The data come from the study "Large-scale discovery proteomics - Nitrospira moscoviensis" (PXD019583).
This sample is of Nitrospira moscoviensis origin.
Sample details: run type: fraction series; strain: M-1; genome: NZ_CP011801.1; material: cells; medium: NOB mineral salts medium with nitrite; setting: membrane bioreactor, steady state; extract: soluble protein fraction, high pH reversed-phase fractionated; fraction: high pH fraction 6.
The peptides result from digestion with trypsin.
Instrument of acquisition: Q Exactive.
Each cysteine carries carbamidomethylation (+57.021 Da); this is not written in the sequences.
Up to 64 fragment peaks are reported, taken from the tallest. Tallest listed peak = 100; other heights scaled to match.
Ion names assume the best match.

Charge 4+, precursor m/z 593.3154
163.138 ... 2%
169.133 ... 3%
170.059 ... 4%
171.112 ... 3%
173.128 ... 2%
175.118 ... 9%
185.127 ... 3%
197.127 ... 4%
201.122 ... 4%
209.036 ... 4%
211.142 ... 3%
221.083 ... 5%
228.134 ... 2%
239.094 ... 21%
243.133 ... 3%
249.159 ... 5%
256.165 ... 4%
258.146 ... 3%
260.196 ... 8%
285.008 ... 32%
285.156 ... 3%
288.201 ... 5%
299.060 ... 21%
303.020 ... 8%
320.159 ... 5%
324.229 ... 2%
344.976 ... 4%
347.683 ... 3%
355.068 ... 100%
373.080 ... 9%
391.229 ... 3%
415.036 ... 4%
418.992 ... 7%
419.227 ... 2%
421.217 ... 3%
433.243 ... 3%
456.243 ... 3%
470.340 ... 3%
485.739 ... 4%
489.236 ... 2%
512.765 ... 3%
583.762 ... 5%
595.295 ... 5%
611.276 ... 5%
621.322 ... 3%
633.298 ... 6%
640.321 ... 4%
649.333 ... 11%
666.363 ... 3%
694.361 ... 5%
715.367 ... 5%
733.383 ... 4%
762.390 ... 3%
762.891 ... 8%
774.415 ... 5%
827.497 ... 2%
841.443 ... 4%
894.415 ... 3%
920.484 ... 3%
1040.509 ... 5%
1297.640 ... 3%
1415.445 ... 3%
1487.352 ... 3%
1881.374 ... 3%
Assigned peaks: y2 +LK (260.20) | y6 (774.42) | y7^2+ +H (456.24) | y8 +E (1040.51) | y11 +GSI (1297.64) | y11^2+ (649.33) | y14^2+ +GGL (762.89) | b3 +VGV (256.17) | b4 +Y (419.23) | b8 (733.38) | y11-H2O^2+ (640.32) | b8-H2O (715.37)
Suggested sequence: VGVYIGSGIGGLGSIEHYHDVLK [90%]
Modifications: none; Chemical formula: C108H168N28O32; Theoretical neutral mass: 2369.2379 Da; Mass error: -2.3 ppm; Bond coverage: 9 of 22; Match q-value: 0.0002; Source protein: 3-oxoacyl-[acyl-carrier-protein] synthase 2 (fabF, A0A0K2G906); Position in protein: 104-126